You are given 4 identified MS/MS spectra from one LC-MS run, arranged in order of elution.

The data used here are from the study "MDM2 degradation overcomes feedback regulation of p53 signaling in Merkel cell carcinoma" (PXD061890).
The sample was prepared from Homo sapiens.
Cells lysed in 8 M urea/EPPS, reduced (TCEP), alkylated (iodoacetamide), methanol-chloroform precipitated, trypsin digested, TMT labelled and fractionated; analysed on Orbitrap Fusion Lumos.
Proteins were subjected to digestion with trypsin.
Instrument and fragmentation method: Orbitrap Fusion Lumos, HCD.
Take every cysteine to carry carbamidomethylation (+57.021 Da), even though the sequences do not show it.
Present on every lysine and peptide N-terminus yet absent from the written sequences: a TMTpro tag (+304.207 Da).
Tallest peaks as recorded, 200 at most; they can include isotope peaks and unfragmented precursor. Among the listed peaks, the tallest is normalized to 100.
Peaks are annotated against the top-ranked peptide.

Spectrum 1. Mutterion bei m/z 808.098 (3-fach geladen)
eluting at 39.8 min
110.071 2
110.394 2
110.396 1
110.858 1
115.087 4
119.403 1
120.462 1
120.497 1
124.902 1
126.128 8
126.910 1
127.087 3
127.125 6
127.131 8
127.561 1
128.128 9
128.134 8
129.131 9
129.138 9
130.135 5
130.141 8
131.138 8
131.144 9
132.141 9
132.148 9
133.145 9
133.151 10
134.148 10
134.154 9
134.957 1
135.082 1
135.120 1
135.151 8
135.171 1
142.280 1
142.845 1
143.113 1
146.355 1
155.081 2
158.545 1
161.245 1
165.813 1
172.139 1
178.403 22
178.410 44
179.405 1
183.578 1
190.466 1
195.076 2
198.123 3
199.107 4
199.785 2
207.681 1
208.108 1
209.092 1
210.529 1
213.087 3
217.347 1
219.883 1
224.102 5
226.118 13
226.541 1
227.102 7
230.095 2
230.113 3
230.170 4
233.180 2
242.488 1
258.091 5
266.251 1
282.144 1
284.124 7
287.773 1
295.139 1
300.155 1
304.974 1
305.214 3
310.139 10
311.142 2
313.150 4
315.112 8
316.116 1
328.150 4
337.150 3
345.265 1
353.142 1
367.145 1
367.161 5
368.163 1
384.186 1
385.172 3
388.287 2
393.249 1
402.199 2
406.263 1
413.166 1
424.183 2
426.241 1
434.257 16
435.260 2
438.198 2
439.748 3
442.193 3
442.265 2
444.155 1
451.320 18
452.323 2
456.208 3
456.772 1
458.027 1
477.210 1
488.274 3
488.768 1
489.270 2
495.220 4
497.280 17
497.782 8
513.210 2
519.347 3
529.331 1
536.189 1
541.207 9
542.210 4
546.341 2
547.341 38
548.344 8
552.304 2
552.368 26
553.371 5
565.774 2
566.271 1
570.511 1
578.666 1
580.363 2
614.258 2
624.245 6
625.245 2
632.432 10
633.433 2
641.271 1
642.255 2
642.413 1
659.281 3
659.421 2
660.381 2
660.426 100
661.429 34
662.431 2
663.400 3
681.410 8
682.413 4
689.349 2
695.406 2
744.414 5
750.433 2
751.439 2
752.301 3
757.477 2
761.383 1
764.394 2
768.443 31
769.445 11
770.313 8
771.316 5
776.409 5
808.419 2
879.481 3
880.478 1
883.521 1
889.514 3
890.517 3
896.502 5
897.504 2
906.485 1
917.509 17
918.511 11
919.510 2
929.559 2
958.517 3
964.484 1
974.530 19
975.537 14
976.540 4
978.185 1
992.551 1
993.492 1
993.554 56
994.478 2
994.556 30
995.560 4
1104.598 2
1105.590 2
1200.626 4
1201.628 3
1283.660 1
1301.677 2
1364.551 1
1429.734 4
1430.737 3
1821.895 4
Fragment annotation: 451.32 y1 +K, 552.37 y2 +T, 681.41 y3 +E, 768.44 y4 +S, 896.50 y5 +Q, 993.55 y6 +P, 497.28 y6^2, 434.26 b1 +E, 547.34 b2 +L, 660.43 b3 +L, 757.48 b4 +P, 917.51 b5 +C, 974.53 b6 +G, 1200.63 b8 +PE, 1301.68 b9 +T, 1429.73 b10 +Q, 663.40 y3-18, 750.43 y4-18, 879.48 y5-17, 439.75 y5-18^2, 488.27 y6-18^2, 488.77 y6-17^2, 552.30 y7-18^2, 529.33 b2-18, 642.41 b3-18, 1283.66 b9-18, 406.26 a1, 519.35 a2, 632.43 a3, 889.51 a5, 127.09 GP-28 internal, 155.08 GP internal, 198.12 QP-28 internal, 199.11 PE-28 internal, 209.09 PE-18 internal, 226.12 QP internal, 227.10 PE internal, 230.10 PC-28 internal, 230.11 TQ internal, 258.09 PC internal, 284.12 GPE internal, 295.14 PQS-18 internal, 310.14 PET-18 internal, 313.15 PQS internal, 315.11 PCG internal, 328.15 PET internal, 385.17 GPET internal, 442.19 PQSE internal, 444.16 CGPE internal, 456.21 PETQ internal, 541.21 PCGPE internal, 642.26 PCGPET internal, 305.21 tag ion, 126.13 reporter, 127.13 reporter, 127.13 reporter, 128.13 reporter, 128.13 reporter, 129.13 reporter, 129.14 reporter, 130.14 reporter, 130.14 reporter, 131.14 reporter, 131.14 reporter, 132.14 reporter, 132.15 reporter, 133.15 reporter, 133.15 reporter, 134.15 reporter, 134.15 reporter, 135.15 reporter, 311.14 PET-18 internal 13C, 316.12 PCG internal 13C, 435.26 b1 13C, 452.32 y1 13C, 497.78 y6^2 13C, 542.21 PCGPE internal 13C, 548.34 b2 13C, 553.37 y2 13C, 633.43 a3 13C, 661.43 b3 13C, 662.43 b3 13C2, 682.41 y3 13C, 751.44 y4-18 13C, 769.45 y4 13C, 880.48 y5-17 13C, 890.52 a5 13C, 897.50 y5 13C, 918.51 b5 13C, 919.51 b5 13C2, 975.54 b6 13C, 976.54 b6 13C2, 994.56 y6 13C, 995.56 y6 13C2, 1201.63 b8 13C, 1430.74 b10 13C
Peptide: ELLPCGPETQPQSETK (99%)
Chemical formula: C92[13C]14H174N22[15N]4O35S
Share of listed intensity explained: 77%
Bond coverage: 14 of 15
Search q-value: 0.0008
Taxon: Homo sapiens
Residues whose order the peaks leave open: P7-E8

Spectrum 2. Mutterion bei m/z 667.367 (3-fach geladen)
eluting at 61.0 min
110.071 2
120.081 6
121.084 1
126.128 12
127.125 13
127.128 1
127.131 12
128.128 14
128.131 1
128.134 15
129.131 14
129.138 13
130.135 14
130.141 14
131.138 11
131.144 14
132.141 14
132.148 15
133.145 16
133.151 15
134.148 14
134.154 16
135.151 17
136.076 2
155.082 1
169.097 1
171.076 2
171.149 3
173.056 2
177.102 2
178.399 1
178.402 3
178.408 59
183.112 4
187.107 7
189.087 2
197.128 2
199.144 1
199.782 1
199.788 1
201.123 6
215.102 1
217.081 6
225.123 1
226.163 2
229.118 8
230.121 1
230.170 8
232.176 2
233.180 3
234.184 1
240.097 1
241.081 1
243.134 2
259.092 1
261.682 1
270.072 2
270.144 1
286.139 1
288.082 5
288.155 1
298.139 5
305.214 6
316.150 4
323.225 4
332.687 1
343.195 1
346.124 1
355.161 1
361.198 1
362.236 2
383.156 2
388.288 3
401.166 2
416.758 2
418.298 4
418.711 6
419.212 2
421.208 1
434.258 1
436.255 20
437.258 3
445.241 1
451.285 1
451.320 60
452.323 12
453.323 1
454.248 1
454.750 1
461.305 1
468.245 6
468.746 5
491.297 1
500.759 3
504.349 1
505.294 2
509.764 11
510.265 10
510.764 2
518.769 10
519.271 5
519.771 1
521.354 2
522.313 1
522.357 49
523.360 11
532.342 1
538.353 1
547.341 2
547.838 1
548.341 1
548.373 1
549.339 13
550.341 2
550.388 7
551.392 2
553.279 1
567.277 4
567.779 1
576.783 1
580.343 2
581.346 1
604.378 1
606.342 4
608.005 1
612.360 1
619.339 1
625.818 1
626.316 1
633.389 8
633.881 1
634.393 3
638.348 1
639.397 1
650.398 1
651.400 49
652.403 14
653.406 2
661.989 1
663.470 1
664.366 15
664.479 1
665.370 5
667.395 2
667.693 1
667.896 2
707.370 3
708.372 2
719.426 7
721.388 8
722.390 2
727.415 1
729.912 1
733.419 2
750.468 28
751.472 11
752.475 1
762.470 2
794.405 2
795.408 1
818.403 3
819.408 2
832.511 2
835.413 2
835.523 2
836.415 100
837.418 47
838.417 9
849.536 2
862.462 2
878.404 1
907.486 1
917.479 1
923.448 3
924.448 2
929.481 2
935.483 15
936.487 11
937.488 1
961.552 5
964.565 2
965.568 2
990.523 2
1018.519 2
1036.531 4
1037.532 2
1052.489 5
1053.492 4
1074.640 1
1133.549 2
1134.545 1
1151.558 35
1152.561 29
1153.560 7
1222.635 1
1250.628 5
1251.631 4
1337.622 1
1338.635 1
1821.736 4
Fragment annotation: 451.32 y1 +K, 226.16 y1^2, 522.36 y2 +A, 261.68 y2^2, 651.40 y3 +E, 750.47 y4 +V, 849.54 y5 +V, 964.57 y6 +D, 436.26 b1 +M, 549.34 b2 +L, 664.37 b3 +D, 721.39 b4 +G, 836.42 b5 +D, 935.48 b6 +V, 1036.53 b7 +T, 1151.56 b8 +D, 1250.63 b9 +V, 504.35 y2-18, 633.39 y3-18, 832.51 y5-17, 416.76 y5-17^2, 818.40 b5-18, 917.48 b6-18, 1018.52 b7-18, 1133.55 b8-18, 907.49 a6, 1222.64 a9, 171.15 VV-28 internal, 173.06 DG internal, 183.11 VT-18 internal, 187.11 DV-28 internal, 189.09 TD-28 internal, 199.14 VV internal, 201.12 VT internal, 215.10 DV internal, 217.08 TD internal, 229.12 LD internal, 286.14 LDG internal, 288.08 DGD internal, 298.14 DVT-18 internal, 316.15 DVT internal, 401.17 LDGD internal, 305.21 tag ion, 126.13 reporter, 127.13 reporter, 127.13 reporter, 127.13 reporter, 128.13 reporter, 128.13 reporter, 128.13 reporter, 129.13 reporter, 129.14 reporter, 130.14 reporter, 130.14 reporter, 131.14 reporter, 131.14 reporter, 132.14 reporter, 132.15 reporter, 133.15 reporter, 133.15 reporter, 134.15 reporter, 134.15 reporter, 135.15 reporter, 230.12 LD internal 13C, 437.26 b1 13C, 452.32 y1 13C, 453.32 y1 13C2, 523.36 y2 13C, 550.34 b2 13C, 634.39 y3-18 13C, 652.40 y3 13C, 653.41 y3 13C2, 665.37 b3 13C, 722.39 b4 13C, 751.47 y4 13C, 752.48 y4 13C2, 819.41 b5-18 13C, 837.42 b5 13C, 838.42 b5 13C2, 936.49 b6 13C, 937.49 b6 13C2, 965.57 y6 13C, 1037.53 b7 13C, 1134.55 b8-18 13C, 1152.56 b8 13C, 1153.56 b8 13C2, 1251.63 b9 13C
Peptide: MLDGDVTDVVEAK (99%)
Chemical formula: C74[13C]14H148N16[15N]4O29S
Share of listed intensity explained: 75%
Bond coverage: 12 of 12
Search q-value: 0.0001
Taxon: Homo sapiens
Residues whose order the peaks leave open: none

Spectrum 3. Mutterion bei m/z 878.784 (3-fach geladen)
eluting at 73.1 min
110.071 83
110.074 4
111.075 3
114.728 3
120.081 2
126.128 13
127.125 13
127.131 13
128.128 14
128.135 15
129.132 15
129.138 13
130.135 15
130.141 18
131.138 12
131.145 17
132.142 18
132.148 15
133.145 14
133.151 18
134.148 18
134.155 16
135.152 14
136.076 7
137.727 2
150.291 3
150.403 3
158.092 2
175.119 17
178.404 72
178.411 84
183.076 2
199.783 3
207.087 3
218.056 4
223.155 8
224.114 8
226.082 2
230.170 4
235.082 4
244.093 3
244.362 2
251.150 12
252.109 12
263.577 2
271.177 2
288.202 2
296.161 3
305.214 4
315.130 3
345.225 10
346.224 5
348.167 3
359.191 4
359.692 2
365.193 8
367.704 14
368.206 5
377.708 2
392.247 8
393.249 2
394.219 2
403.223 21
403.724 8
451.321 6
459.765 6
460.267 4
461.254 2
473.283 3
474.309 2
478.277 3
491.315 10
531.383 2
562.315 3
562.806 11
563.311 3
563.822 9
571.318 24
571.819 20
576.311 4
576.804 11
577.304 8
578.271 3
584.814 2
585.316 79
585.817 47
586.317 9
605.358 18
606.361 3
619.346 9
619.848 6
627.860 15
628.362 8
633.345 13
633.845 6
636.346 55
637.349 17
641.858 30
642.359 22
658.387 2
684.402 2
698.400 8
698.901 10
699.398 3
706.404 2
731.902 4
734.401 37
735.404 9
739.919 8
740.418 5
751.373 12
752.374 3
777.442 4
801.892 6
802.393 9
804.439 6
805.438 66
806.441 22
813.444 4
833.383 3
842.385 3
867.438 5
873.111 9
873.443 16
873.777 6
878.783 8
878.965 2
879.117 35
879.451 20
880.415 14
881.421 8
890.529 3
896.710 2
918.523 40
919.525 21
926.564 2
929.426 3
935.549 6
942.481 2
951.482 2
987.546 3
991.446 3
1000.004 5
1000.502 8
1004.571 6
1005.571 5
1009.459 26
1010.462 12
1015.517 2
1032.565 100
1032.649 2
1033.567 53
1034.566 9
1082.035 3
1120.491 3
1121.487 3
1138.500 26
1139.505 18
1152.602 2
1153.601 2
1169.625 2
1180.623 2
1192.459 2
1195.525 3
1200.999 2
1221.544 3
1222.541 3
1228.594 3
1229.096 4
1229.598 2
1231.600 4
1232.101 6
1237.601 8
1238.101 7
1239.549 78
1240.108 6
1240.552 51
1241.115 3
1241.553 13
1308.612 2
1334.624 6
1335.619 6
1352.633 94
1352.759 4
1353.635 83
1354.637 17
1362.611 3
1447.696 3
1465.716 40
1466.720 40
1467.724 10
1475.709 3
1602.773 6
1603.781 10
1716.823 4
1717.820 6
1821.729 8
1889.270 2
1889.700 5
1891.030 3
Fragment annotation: 175.12 y1 +R, 288.20 y2 +L, 345.23 y3 +G, 473.28 y4 +Q, 636.35 y5 +Y, 751.37 y6 +D, 880.42 y7 +E, 1009.46 y8 +E, 1138.50 y9 +E, 1239.55 y10 +T, 1352.63 y11 +L, 1465.72 y12 +L, 1602.77 y13 +H, 801.89 y13^2, 1716.82 y14 +N, 392.25 b1 +S, 491.32 b2 +V, 605.36 b3 +N, 734.40 b4 +E, 805.44 b5 +A, 918.52 b6 +L, 1032.57 b7 +N, 1169.63 b8 +H, 585.32 b8^2, 641.86 b9^2 +L, 698.40 b10^2 +L, 813.44 b12^2 +TE, 942.48 b14^2 +EE, 1000.00 b15^2 +D, 158.09 y1-17, 271.18 y2-17, 991.45 y8-18, 1120.49 y9-18, 1221.54 y10-18, 1334.62 y11-18, 1447.70 y12-18, 1152.60 b8-17, 576.31 b8-18^2, 576.80 b8-17^2, 633.35 b9-17^2, 739.92 b11-18^2, 804.44 b12-18^2, 706.40 a4, 777.44 a5, 890.53 a6, 1004.57 a7, 873.11 parent-17^3, 878.78 parent^3, 223.16 HL-28 internal, 224.11 NH-28 internal, 226.08 NE-18 internal, 244.09 NE internal, 251.15 HL internal, 252.11 NH internal, 315.13 NEA internal, 365.19 LNH internal, 478.28 LNHL internal, 110.07 H immonium, 136.08 Y immonium, 305.21 tag ion, 126.13 reporter, 127.13 reporter, 127.13 reporter, 128.13 reporter, 128.14 reporter, 129.13 reporter, 129.14 reporter, 130.14 reporter, 130.14 reporter, 131.14 reporter, 131.15 reporter, 132.14 reporter, 132.15 reporter, 133.15 reporter, 133.15 reporter, 134.15 reporter, 134.16 reporter, 135.15 reporter, 111.08 H immonium 13C, 393.25 b1 13C, 577.30 b8-17^2 13C, 585.82 b8^2 13C, 586.32 b8^2 13C2, 606.36 b3 13C, 633.85 b9-17^2 13C, 637.35 y5 13C, 642.36 b9^2 13C, 698.90 b10^2 13C, 699.40 b10^2 13C2, 735.40 b4 13C, 740.42 b11-18^2 13C, 752.37 y6 13C, 802.39 y13^2 13C, 806.44 b5 13C, 873.44 parent-17^3 13C, 873.78 parent-17^3 13C2, 881.42 y7 13C, 919.53 b6 13C, 1000.50 b15^2 13C, 1005.57 a7 13C, 1010.46 y8 13C, 1033.57 b7 13C, 1034.57 b7 13C2, 1121.49 y9-18 13C, 1139.51 y9 13C, 1153.60 b8-17 13C, 1222.54 y10-18 13C, 1240.55 y10 13C, 1241.55 y10 13C2, 1335.62 y11-18 13C, 1353.64 y11 13C, 1354.64 y11 13C2, 1466.72 y12 13C, 1467.72 y12 13C2, 1603.78 y13 13C, 1717.82 y14 13C
Peptide: SVNEALNHLLTEEEDYQGLR (99%)
Chemical formula: C107[13C]7H181N29[15N]2O40
Share of listed intensity explained: 76%
Bond coverage: 19 of 19
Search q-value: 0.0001
Taxon: Homo sapiens
Residues whose order the peaks leave open: none

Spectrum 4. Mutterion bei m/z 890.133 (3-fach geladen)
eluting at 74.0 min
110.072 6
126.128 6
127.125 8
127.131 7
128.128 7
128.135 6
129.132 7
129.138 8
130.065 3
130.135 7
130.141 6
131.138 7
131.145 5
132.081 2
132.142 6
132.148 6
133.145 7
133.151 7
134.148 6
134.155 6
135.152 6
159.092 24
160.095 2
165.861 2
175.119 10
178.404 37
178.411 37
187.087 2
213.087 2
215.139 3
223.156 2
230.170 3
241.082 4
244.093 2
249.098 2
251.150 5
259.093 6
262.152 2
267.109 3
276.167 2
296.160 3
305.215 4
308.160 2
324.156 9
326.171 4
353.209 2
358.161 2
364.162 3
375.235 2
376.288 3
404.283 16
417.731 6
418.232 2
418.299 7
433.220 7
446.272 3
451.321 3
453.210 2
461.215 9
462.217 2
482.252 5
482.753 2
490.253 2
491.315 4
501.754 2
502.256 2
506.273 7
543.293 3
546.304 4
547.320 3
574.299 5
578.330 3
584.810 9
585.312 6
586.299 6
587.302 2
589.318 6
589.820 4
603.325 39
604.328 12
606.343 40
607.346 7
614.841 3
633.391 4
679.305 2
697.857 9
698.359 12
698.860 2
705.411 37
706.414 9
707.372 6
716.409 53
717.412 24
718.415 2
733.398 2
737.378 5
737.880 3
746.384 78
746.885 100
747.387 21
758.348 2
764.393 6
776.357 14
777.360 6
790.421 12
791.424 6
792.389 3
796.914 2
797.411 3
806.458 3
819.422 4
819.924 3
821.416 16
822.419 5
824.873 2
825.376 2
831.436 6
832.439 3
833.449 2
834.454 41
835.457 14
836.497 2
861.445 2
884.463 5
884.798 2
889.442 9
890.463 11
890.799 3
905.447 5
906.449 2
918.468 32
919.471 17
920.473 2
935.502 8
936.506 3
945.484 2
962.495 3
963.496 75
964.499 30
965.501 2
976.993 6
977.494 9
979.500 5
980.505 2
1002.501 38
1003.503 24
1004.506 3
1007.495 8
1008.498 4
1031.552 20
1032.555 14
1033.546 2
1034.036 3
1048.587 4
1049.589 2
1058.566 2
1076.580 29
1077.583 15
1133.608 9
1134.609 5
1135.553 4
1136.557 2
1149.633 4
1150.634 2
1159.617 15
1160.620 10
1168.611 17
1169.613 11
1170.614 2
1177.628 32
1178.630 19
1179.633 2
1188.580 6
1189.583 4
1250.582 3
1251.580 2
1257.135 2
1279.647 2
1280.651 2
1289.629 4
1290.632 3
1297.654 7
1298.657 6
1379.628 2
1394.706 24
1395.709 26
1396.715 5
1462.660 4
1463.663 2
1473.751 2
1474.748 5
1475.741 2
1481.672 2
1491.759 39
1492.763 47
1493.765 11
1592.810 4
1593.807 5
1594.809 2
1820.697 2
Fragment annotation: 175.12 y1 +R, 262.15 y2 +S, 506.27 y4 +PF, 603.33 y5 +P, 716.41 y6 +L, 831.44 y7 +D, 918.47 y8 +S, 1031.55 y9 +L, 1168.61 y10 +H, 584.81 y10^2, 1297.65 y11 +E, 1394.71 y12 +P, 697.86 y12^2, 1491.76 y13 +P, 746.38 y13^2, 1592.81 y14 +T, 796.91 y14^2, 404.28 b1 +V, 491.32 b2 +S, 606.34 b3 +D, 705.41 b4 +V, 834.45 b5 +E, 963.50 b6 +E, 1076.58 b7 +L, 1177.63 b8 +T, 819.42 b12^2, 976.99 b15^2 +LSD, 586.30 y5-17, 1279.65 y11-18, 1473.75 y13-18, 737.38 y13-18^2, 945.48 b6-18, 1058.57 b7-18, 1159.62 b8-18, 376.29 a1, 806.46 a5, 935.50 a6, 1048.59 a7, 1149.63 a8, 884.46 parent-17^3, 215.14 LT internal, 223.16 HL-28 internal, 241.08 EE-18 internal, 249.10 EH-18 internal, 251.15 HL internal, 259.09 EE internal, 267.11 EH internal, 296.16 TPP internal, 324.16 PPE internal, 326.17 DLP internal, 358.16 VEE internal, 364.16 PEH internal, 453.21 HLSD internal, 461.22 PPEH internal, 574.30 PPEHL internal, 679.31 PEHLSD internal, 110.07 H immonium, 305.22 tag ion, 126.13 reporter, 127.13 reporter, 127.13 reporter, 128.13 reporter, 128.14 reporter, 129.13 reporter, 129.14 reporter, 130.14 reporter, 130.14 reporter, 131.14 reporter, 131.15 reporter, 132.14 reporter, 132.15 reporter, 133.15 reporter, 133.15 reporter, 134.15 reporter, 134.16 reporter, 135.15 reporter, 462.22 PPEH internal 13C, 585.31 y10^2 13C, 587.30 y5-17 13C, 604.33 y5 13C, 607.35 b3 13C, 698.36 y12^2 13C, 698.86 y12^2 13C2, 706.41 b4 13C, 717.41 y6 13C, 718.42 y6 13C2, 737.88 y13-18^2 13C, 746.89 y13^2 13C, 747.39 y13^2 13C2, 797.41 y14^2 13C, 819.92 b12^2 13C, 832.44 y7 13C, 833.45 y7 13C2, 835.46 b5 13C, 884.80 parent-17^3 13C, 919.47 y8 13C, 920.47 y8 13C2, 936.51 a6 13C, 964.50 b6 13C, 965.50 b6 13C2, 977.49 b15^2 13C, 1032.56 y9 13C, 1049.59 a7 13C, 1077.58 b7 13C, 1150.63 a8 13C, 1160.62 b8-18 13C, 1169.61 y10 13C, 1170.61 y10 13C2, 1178.63 b8 13C, 1179.63 b8 13C2, 1280.65 y11-18 13C, 1298.66 y11 13C, 1395.71 y12 13C, 1396.72 y12 13C2, 1492.76 y13 13C, 1493.77 y13 13C2, 1593.81 y14 13C, 1594.81 y14 13C2
Peptide: VSDVEELTPPEHLSDLPPFSR (99%)
Chemical formula: C113[13C]7H187N27[15N]2O39
Share of listed intensity explained: 75%
Bond coverage: 19 of 20
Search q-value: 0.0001
Taxon: Homo sapiens
Residues whose order the peaks leave open: P18-F19